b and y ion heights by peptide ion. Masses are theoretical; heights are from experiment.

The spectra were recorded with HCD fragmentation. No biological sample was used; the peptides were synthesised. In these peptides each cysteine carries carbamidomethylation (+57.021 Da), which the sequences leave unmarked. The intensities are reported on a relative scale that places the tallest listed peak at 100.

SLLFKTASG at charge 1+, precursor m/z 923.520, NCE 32
  163.071:9 "y2"
  201.123:55 "b2"
  314.207:100 "b3"
  335.156:1 "y4"
  461.276:22 "b4"
  463.251:44 "y5"
  589.371:8 "b5"
  610.320:21 "y6"
  690.419:35 "b6"
  723.404:6 "y7"
  761.456:13 "b7"

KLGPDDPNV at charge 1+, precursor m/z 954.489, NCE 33
  232.129:5 "y2"
  329.182:56 "y3"
  511.287:26 "b5"
  626.314:100 "b6"
  656.289:15 "y6"
  713.310:33 "y7"

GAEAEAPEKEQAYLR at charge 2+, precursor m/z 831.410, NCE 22
  175.119:11 "y1"
  258.108:12 "b3"
  329.146:9 "b4"
  458.188:17 "b5"
  529.225:48 "b6"
  602.820:39 "y10++"
  650.362:11 "y5"
  667.341:11 "y11++"
  702.859:30 "y12++"
  767.381:9 "y13++"
  779.405:13 "y6"
  1012.458:12 "b10"
  1133.595:100 "y9"
  1204.632:32 "y10"
  1333.675:7 "y11"

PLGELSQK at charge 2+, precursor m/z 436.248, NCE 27
  147.113:7 "y1"
  211.144:26 "b2"
  268.166:4 "b3"
  275.171:4 "y2"
  362.203:8 "y3"
  387.721:1 "y7++"
  397.208:7 "b4"
  475.287:9 "y4"
  510.292:4 "b5"
  597.324:2 "b6"
  604.330:3 "y5"
  661.352:100 "y6"
  725.383:2 "b7"
  774.436:49 "y7"

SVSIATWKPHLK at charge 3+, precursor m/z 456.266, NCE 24
  147.113:3 "y1"
  187.108:13 "b2"
  260.197:2 "y2"
  274.140:1 "b3"
  397.256:1 "y3"
  455.269:4 "y7++"
  490.787:9 "y8++"
  494.309:5 "y4"
  547.329:5 "y9++"
  590.846:100 "y10++"
  622.404:2 "y5"
  640.380:3 "y11++"
  808.483:3 "y6"
  909.531:3 "y7"
  980.568:5 "y8"

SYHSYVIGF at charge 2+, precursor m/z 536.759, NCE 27
  166.086:100 "y1"
  223.108:81 "y2"
  251.103:4 "b2"
  336.192:8 "y3"
  369.166:1 "b6++"
  388.162:6 "b3"
  411.711:1 "y7++"
  475.194:6 "b4"
  638.257:17 "b5"
  737.325:52 "b6"
  822.414:6 "y7"
  850.409:25 "b7"
  907.431:12 "b8"

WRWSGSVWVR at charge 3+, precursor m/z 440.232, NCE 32
  175.119:29 "y1"
  230.637:2 "y3++"
  274.187:26 "y2"
  280.171:2 "y4++"
  343.188:7 "b2"
  380.680:1 "b6++"
  430.214:1 "b7++"
  460.267:100 "y3"
  529.267:2 "b3"
  559.335:16 "y4"
  566.804:8 "y9++"
  616.299:3 "b4"
  646.367:8 "y5"
  673.320:11 "b5"
  703.389:5 "y6"
  760.353:25 "b6"
  790.421:2 "y7"
  859.421:4 "b7"